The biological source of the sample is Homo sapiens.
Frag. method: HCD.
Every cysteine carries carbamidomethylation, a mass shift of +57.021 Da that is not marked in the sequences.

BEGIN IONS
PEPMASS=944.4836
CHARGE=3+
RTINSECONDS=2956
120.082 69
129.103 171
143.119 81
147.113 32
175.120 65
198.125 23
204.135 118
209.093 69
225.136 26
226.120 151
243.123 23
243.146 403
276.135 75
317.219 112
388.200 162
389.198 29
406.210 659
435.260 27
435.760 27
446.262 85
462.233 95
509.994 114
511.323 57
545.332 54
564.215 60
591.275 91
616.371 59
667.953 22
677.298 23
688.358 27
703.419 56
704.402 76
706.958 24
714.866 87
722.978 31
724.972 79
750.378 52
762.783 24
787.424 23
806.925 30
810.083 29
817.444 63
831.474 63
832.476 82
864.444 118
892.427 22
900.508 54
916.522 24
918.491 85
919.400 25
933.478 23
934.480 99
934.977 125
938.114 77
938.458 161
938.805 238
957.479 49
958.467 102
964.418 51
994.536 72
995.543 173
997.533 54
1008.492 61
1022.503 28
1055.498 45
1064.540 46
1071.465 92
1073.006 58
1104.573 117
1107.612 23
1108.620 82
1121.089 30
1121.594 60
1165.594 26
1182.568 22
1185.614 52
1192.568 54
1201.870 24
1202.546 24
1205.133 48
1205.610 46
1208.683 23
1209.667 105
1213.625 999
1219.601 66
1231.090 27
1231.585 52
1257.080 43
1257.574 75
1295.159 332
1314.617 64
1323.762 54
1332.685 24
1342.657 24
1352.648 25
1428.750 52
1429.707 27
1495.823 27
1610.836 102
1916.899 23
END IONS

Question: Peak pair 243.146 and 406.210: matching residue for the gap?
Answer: They sit 163.064 apart, and that matches tyrosine (Y) (residue mass 163.063).

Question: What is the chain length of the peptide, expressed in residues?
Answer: It contains 24 residues.

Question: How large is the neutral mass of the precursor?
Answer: It comes to 2830.429 Da, via (m/z − 1.00728) × 3.

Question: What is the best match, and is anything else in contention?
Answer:
#1 NKYPALTKPENQDIDWTLLEGETR (confidence 0.99)

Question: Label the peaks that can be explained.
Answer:
- y1, 175.12
- y4, 462.23
- y5, 591.28
- y7, 817.44
- y8, 918.49
- y9, 1104.57
- y10, 1219.60
- y11, 1332.69
- y16 2+, 958.47
- y17 2+, 1022.50
- y21 2+, 1213.63
- y22 2+, 1295.16
- b2, 243.15
- b3, 406.21
- b8, 916.52
- b13 2+, 750.38
- b14 2+, 806.93
- b15 2+, 864.44
- b16 2+, 957.48
- b18 2+, 1064.54
- b19 2+, 1121.09
- b20 2+, 1185.61
- y12-H2O, 1429.71
- b2-H2O, 225.14
- b2-NH3, 226.12
- b3-H2O, 388.20
- b21-NH3 2+, 1205.61
- precursor-NH3 3+, 938.81
- int(PALTK), 511.32
- b19 2+ iso1, 1121.59

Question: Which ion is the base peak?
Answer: m/z 1213.625 = y21 2+; the last 21 residues (PALTKPENQDIDWTLLEGETR), charge 2+.